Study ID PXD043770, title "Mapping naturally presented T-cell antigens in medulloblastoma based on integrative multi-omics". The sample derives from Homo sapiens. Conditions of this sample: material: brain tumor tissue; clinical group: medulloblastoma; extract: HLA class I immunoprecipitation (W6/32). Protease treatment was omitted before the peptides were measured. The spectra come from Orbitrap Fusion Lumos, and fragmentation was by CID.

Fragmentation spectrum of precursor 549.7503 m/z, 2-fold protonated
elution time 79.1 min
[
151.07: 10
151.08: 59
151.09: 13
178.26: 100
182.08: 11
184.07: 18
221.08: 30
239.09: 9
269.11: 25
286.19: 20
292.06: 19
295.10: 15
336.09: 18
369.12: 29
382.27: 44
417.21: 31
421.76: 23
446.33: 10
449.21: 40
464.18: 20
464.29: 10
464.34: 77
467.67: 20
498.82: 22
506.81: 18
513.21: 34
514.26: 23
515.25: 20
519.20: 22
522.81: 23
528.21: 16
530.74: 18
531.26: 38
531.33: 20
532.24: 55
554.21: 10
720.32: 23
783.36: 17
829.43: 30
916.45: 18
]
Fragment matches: -
Assignment: no confident match
Neutral mass: 1097.486 Da